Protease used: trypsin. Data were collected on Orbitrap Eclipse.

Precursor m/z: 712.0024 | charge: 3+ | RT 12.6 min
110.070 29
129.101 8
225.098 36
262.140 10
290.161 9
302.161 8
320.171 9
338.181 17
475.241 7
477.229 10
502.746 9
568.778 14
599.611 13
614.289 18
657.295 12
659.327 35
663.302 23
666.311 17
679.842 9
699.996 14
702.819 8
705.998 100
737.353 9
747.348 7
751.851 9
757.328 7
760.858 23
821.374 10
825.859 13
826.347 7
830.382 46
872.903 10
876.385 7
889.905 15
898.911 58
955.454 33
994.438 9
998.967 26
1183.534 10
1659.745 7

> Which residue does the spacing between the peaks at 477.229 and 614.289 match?
Here the gap is 137.060, a match for histidine (H) with its residue mass of 137.059.

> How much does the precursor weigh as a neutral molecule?
Evaluating 3 × (m/z − 1.00728) gives 2132.985 Da.

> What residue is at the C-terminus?
Lysine, i.e. K.

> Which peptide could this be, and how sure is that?
HSIHGETASTIRDDHSQDK (near certain)

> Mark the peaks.
- 262.140: y_2
- 477.229: y_4
- 614.289: y_5
- 737.353: y_13^2+
- 1659.745: y_15
- 830.382: y_15^2+
- 898.911: y_16^2+
- 599.611: y_16^3+
- 955.454: y_17^2+
- 998.967: y_18^2+
- 666.311: y_18^3+
- 225.098: b_2
- 338.181: b_3
- 475.241: b_4
- 760.858: b_14^2+
- 872.903: b_16^2+
- 994.438: b_18^2+
- 129.101: y_1-18
- 821.374: y_15-18^2+
- 889.905: y_16-18^2+
- 320.171: b_3-18
- 751.851: b_14-18^2+
- 705.998: precursor-18^3+
- 110.070: immonium H